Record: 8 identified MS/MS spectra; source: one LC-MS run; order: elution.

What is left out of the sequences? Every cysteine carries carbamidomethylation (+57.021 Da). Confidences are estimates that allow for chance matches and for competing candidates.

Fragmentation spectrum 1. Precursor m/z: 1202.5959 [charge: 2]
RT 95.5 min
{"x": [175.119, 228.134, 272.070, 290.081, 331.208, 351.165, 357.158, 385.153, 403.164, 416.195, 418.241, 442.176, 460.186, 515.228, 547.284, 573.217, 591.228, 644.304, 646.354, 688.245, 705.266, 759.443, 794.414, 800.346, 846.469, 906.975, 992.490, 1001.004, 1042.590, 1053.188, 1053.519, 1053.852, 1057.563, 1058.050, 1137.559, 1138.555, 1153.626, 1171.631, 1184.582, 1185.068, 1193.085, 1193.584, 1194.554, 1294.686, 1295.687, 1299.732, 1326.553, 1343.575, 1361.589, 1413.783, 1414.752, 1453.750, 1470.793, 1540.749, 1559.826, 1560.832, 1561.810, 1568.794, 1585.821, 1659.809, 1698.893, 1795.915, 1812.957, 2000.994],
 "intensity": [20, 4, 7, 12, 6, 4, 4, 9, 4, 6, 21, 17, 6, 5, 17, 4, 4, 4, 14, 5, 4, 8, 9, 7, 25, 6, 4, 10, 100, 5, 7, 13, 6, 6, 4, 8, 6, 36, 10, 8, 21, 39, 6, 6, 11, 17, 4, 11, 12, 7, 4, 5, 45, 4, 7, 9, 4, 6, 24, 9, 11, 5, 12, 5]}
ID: ECLGMNLDGNKEPVSLVESGVR at M+1
Probability correct: 90%
Cleavages seen: 19 of 21 | Residues whose order the peaks leave open: P13-V14, G20-V21
Ion assignments: 175.119 = y1; 331.208 = y3; 418.241 = y4; 547.284 = y5; 646.354 = y6; 759.443 = y7; 846.469 = y8; 1042.590 = y10; 1171.631 = y11; 1299.732 = y12; 1413.783 = y13; 1470.793 = y14; 1585.821 = y15; 1698.893 = y16; 1812.957 = y17; 906.975 = y17(2+); 2000.994 = y19; 1001.004 = y19(2+); 1057.563 = y20(2+); 1137.559 = y21(2+); 290.081 = b2; 403.164 = b3; 460.186 = b4; 591.228 = b5; 705.266 = b6; 1361.589 = b12; 1153.626 = y11-H2O; 1453.750 = y14-NH3; 1568.794 = y15-NH3; 1795.915 = y17-NH3; 992.490 = y19-NH3(2+); 272.070 = b2-H2O; 385.153 = b3-H2O; 442.176 = b4-H2O; 573.217 = b5-H2O; 688.245 = b6-NH3; 800.346 = b7-H2O; 1343.575 = b12-H2O; 1193.085 = prec-H2O(2+); 1193.584 = prec-NH3(2+); 228.134 = internal NL; 416.195 = internal LGMN

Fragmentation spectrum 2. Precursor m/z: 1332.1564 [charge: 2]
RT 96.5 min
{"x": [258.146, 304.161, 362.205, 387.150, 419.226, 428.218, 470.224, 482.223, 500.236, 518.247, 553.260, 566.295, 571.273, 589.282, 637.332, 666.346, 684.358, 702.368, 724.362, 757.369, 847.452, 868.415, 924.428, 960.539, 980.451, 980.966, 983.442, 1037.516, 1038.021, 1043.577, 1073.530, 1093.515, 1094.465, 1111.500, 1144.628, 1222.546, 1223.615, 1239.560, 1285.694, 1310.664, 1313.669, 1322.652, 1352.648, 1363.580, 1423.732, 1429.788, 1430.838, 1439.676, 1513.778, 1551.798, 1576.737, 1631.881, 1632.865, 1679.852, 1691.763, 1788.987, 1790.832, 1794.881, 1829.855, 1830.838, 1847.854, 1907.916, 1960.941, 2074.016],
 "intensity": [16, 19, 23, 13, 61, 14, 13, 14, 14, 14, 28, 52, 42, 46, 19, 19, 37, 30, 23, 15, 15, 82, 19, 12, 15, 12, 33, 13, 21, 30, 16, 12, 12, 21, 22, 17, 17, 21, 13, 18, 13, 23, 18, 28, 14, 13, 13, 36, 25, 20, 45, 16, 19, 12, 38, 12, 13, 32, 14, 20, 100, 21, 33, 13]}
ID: TSESLALIGVDHSLQQDGSSAFGSQK at M+1
Probability correct: 99%
Cleavages seen: 18 of 25 | Residues whose order the peaks leave open: T1-L5, G18-S19, S24-K26
Ion assignments: 362.205 = y3; 419.226 = y4; 566.295 = y5; 637.332 = y6; 724.362 = y7; 868.415 = y9; 983.442 = y10; 1111.500 = y11; 1239.560 = y12; 1352.648 = y13; 1439.676 = y14; 1576.737 = y15; 1691.763 = y16; 1790.832 = y17; 1847.854 = y18; 924.428 = y18(2+); 1960.941 = y19; 980.966 = y19(2+); 2074.016 = y20; 1037.516 = y20(2+); 518.247 = b5; 589.282 = b6; 702.368 = b7; 1223.615 = b12; 1310.664 = b13; 1423.732 = b14; 1551.798 = b15; 1679.852 = b16; 1794.881 = b17; 258.146 = y2-NH3; 1094.465 = y11-NH3; 1222.546 = y12-NH3; 1829.855 = y18-H2O; 1830.838 = y18-NH3; 387.150 = b4-H2O; 500.236 = b5-H2O; 571.273 = b6-H2O; 684.358 = b7-H2O; 1322.652 = prec-H2O(2+); 1038.021 = y20(2+) M+1

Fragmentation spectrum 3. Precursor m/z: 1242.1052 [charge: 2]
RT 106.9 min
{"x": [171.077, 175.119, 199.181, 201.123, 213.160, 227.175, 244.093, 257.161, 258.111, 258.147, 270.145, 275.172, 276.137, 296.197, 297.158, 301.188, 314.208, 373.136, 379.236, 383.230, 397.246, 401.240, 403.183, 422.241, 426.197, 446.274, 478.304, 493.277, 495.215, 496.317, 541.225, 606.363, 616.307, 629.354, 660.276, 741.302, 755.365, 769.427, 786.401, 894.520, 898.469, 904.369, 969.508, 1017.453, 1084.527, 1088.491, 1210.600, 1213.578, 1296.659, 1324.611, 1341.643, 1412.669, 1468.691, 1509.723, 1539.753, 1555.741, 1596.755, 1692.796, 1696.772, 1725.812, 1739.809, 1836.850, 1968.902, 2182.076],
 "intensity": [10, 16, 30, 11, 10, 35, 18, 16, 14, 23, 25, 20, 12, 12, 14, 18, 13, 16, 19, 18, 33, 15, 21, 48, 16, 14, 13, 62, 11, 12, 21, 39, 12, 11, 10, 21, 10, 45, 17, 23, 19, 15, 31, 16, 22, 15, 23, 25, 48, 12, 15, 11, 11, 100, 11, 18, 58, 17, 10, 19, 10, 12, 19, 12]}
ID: LLSTVDQESPAQEDAEYLAFQK at M+1
Probability correct: 99%
Cleavages seen: 18 of 21 | Residues whose order the peaks leave open: T4-V5, Q21-K22
Ion assignments: 275.172 = y2; 422.241 = y3; 493.277 = y4; 606.363 = y5; 769.427 = y6; 898.469 = y7; 969.508 = y8; 1084.527 = y9; 1213.578 = y10; 1341.643 = y11; 1412.669 = y12; 1509.723 = y13; 755.365 = y13(2+); 1596.755 = y14; 1725.812 = y15; 1968.902 = y17; 227.175 = b2; 314.208 = b3; 629.354 = b6; 257.161 = y2-H2O; 258.147 = y2-NH3; 1324.611 = y11-NH3; 1836.850 = y16-NH3; 296.197 = b3-H2O; 397.246 = b4-H2O; 496.317 = b5-H2O; 1696.772 = b16-NH3; 199.181 = a2; 201.123 = internal LS; 244.093 = internal DQ; 258.111 = internal QE; 276.137 = internal FQ; 297.158 = internal PAQ; 373.136 = internal DQE; 401.240 = internal LSTV; 403.183 = internal STVD; 426.197 = internal PAQE; 541.225 = internal PAQED

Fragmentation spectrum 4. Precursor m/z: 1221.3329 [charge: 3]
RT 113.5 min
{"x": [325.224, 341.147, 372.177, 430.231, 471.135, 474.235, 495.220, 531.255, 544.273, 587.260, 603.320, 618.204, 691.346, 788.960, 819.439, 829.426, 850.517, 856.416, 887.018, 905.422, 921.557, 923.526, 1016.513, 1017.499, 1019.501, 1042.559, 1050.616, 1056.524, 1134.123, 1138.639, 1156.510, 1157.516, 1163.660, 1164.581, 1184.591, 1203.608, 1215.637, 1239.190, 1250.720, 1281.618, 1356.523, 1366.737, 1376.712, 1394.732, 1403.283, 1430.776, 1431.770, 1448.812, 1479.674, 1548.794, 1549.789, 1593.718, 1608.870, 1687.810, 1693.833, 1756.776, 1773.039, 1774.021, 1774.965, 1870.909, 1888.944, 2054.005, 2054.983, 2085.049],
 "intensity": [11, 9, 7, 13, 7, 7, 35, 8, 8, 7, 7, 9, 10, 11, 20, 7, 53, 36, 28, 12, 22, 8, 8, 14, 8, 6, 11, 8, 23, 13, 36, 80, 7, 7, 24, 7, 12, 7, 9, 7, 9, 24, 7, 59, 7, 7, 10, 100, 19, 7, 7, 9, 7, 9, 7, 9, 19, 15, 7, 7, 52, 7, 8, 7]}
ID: ETSGRPLDSIGAPLPGPAGDPVKPTSLEAPPAPLLSR at M+1
Probability correct: 90%
Cleavages seen: 13 of 36 | Residues whose order the peaks leave open: E1-R5, P6-D8, S9-I10, G11-A12, P13-L14, P15-G16, P17-D20, P21-V22, P24-T25, L27-E28, P30-R37
Ion assignments: 850.517 = y8; 921.557 = y9; 1163.660 = y11; 1250.720 = y12; 1448.812 = y14; 788.960 = y15(2+); 1773.039 = y17; 887.018 = y17(2+); 1134.123 = y23(2+); 1239.190 = y25(2+); 1403.283 = y29(2+); 531.255 = b5; 856.416 = b8; 1056.524 = b10; 1184.591 = b12; 1394.732 = b14; 1548.794 = b16; 1888.944 = b20; 2085.049 = b22; 1430.776 = y14-H2O; 1431.770 = y14-NH3; 1376.712 = b14-H2O; 1870.909 = b20-H2O; 1366.737 = a14; 325.224 = internal PVK; 341.147 = internal PAGD; 495.220 = internal PGPAGD; 1549.789 = b16 M+1

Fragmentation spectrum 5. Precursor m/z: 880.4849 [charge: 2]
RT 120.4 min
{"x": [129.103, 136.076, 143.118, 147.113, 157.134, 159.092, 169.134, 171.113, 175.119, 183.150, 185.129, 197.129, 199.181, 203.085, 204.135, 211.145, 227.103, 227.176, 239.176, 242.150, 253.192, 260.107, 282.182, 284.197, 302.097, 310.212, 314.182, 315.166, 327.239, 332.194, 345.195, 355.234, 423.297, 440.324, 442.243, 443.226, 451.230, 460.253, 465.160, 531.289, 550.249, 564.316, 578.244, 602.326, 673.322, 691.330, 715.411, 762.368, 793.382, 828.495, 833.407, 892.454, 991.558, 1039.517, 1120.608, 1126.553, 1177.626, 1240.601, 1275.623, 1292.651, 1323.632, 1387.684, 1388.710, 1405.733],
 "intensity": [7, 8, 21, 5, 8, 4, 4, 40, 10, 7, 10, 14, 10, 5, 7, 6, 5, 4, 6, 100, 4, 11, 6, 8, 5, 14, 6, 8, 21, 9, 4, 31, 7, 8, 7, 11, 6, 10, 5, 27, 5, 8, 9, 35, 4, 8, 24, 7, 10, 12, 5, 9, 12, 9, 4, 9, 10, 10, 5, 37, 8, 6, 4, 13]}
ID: GLALLN(deam)GEYLLAAQQGK
Probability correct: 99%
Precursor mass error: +2.1 ppm | Cleavages seen: 15 of 16 | Residues whose order the peaks leave open: G1-L2
Ion assignments: 147.113 = y1; 204.135 = y2; 332.194 = y3; 460.253 = y4; 531.289 = y5; 602.326 = y6; 715.411 = y7; 828.495 = y8; 991.558 = y9; 1120.608 = y10; 1177.626 = y11; 1292.651 = y12; 1405.733 = y13; 171.113 = b2; 242.150 = b3; 355.234 = b4; 129.103 = y1-H2O; 314.182 = y3-H2O; 315.166 = y3-NH3; 442.243 = y4-H2O; 443.226 = y4-NH3; 1275.623 = y12-NH3; 1388.710 = y13-NH3; 143.118 = a2; 327.239 = a4; 157.134 = internal LA-CO; 185.129 = internal LA; 199.181 = internal LL-CO; 227.176 = internal LL; 302.097 = internal N(deam)GE; 465.160 = internal N(deam)GEY; 136.076 = imm Y

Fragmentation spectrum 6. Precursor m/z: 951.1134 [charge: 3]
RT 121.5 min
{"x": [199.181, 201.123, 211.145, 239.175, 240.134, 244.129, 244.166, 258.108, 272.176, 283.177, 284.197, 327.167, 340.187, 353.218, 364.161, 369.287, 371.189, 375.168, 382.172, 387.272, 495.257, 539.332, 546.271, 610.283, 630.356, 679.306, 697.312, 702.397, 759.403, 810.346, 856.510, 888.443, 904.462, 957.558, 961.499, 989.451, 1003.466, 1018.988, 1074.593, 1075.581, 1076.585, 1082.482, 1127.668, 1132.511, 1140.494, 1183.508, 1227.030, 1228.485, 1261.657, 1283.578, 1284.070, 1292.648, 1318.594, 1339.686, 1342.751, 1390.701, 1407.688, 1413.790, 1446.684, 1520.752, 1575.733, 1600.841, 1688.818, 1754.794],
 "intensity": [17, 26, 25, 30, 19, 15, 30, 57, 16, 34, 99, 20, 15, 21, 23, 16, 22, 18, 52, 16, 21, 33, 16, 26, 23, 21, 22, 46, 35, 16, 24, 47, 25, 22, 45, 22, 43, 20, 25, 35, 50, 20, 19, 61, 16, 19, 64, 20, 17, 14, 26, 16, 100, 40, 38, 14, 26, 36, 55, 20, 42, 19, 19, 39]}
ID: LGLLSSDADCEIEKWEDEENEIVR at M+2
Probability correct: 99%
Cleavages seen: 15 of 23 | Residues whose order the peaks leave open: L1-L3, S6-D7, A8-D9, C10-E11, N20-E21, I22-R24
Ion assignments: 387.272 = y3; 630.356 = y5; 759.403 = y6; 888.443 = y7; 1003.466 = y8; 1132.511 = y9; 1318.594 = y10; 1446.684 = y11; 1575.733 = y12; 1688.818 = y13; 989.451 = y15(2+); 1082.482 = y17(2+); 1183.508 = y19(2+); 1227.030 = y20(2+); 1283.578 = y21(2+); 284.197 = b3; 1284.070 = y21(2+) M+1

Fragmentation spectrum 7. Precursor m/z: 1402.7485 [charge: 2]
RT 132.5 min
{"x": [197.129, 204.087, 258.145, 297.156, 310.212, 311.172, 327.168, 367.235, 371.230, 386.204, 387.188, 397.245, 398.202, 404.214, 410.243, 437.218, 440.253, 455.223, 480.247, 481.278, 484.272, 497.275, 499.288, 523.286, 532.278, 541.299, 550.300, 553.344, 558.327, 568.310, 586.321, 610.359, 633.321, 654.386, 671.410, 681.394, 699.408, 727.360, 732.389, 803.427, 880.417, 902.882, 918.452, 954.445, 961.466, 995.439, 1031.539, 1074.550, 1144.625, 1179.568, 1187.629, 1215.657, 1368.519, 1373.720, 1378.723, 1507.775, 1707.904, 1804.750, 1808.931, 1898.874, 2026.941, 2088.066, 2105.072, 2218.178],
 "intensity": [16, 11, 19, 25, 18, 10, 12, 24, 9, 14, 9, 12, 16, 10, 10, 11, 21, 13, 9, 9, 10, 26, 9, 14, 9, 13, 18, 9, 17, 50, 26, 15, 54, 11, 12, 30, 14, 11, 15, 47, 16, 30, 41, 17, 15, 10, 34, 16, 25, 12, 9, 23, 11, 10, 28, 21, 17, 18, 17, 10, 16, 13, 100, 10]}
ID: GASLSGLLPAQTSLEYALLDAVTQQEK at M+1
Probability correct: 99%
Cleavages seen: 16 of 26 | Residues whose order the peaks leave open: A2-L7, P9-Q11, S13-L14, Q25-K27
Ion assignments: 404.214 = y3; 532.278 = y4; 633.321 = y5; 732.389 = y6; 803.427 = y7; 918.452 = y8; 1031.539 = y9; 1144.625 = y10; 1215.657 = y11; 1378.723 = y12; 1507.775 = y13; 1707.904 = y15; 1808.931 = y16; 2105.072 = y19; 2218.178 = y20; 1373.720 = y26(2+); 586.321 = b7; 699.408 = b8; 258.145 = y2-H2O; 386.204 = y3-H2O; 387.188 = y3-NH3; 2088.066 = y19-NH3; 311.172 = b4-H2O; 398.202 = b5-H2O; 455.223 = b6-H2O; 568.310 = b7-H2O; 681.394 = b8-H2O; 558.327 = a7; 671.410 = a8; 297.156 = internal PAQ; 371.230 = internal LSGL; 410.243 = internal LPAQ

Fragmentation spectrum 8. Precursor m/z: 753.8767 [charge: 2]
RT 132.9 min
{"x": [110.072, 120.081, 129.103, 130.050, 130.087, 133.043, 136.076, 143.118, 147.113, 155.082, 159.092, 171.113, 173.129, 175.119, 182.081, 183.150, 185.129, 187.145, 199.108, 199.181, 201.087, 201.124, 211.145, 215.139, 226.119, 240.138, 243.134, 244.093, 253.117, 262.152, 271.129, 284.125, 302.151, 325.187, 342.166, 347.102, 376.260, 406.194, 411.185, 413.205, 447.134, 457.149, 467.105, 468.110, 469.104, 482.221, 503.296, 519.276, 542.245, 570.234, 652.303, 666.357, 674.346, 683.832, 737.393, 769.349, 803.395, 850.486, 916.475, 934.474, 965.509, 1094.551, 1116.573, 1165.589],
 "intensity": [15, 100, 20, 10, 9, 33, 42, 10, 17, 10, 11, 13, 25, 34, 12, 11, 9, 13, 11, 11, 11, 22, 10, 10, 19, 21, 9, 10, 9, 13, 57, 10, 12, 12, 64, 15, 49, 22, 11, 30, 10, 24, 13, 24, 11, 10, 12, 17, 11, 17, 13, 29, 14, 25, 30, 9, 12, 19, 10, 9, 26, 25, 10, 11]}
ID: (fo)-LEAAEDIAYQLSR
Probability correct: 90%
Precursor mass error: +1.8 ppm | Cleavages seen: 10 of 12 | Residues whose order the peaks leave open: L1-E2, Q10-L11
Ion assignments: 175.119 = y1; 262.152 = y2; 503.296 = y4; 666.357 = y5; 737.393 = y6; 850.486 = y7; 965.509 = y8; 1094.551 = y9; 1165.589 = y10; 271.129 = b2; 342.166 = b3; 413.205 = b4; 542.245 = b5; 253.117 = b2-H2O; 243.134 = a2; 136.076 = imm Y

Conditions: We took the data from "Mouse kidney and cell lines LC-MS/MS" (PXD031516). Source species: Mus musculus. The study characterises ZNG1 (a COG0523 GTPase) as a zinc metallochaperone that activates the zinc metalloprotease METAP1 and regulates cellular zinc homeostasis. Mouse tissues from wild-type and Zng1 knockout mice, some fed a low-zinc diet, were analysed by shotgun and targeted or data-independent proteomics. Only a single wild-type run is deposited here. Experimental condition: genotype: wild type. Protein cleavage by trypsin. Ion dissociation was performed by HCD.